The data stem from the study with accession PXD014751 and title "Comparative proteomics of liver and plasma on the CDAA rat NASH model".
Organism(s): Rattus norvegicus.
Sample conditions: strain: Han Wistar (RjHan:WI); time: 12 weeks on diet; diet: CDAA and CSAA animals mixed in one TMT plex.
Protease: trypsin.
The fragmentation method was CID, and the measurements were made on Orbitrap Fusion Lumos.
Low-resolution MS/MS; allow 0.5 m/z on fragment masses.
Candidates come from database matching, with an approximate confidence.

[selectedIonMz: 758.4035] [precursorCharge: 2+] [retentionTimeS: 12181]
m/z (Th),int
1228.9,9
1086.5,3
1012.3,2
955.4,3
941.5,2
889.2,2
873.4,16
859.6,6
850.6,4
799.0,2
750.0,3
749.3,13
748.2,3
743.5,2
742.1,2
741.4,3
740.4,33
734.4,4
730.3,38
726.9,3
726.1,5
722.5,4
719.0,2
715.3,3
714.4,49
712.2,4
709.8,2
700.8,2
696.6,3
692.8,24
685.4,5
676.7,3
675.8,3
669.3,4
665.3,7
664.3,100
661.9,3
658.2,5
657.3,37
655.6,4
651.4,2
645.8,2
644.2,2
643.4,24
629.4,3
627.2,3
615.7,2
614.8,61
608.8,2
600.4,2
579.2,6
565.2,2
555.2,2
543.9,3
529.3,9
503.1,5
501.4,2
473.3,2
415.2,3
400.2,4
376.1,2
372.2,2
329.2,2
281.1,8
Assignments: 873.4: y10, 643.4: b4, 740.4: b5, 955.4: b8, 1086.5: b9, 1228.9: b11, 722.5: b5-H2O, 850.6: b7-H2O, 749.3: parent-H2O++, 644.2: b4 isotope, 741.4: b5 isotope
Top candidate: [+229.1629]-DANLPAGSMAAVGL, good, 85%
Modifications: a TMT 6/10/11-plex tag on the N-terminus
Formula: C62[13C]4H111N16[15N]O21S
Intensity explained: 20%
Bond coverage: 5 of 13
Organism: Rattus norvegicus
Measured neutral mass: 1514.792 Da
Cleavage: one end was not made by the enzyme
Order not shown by the fragments: D1-L4, A6-S8, V12-L14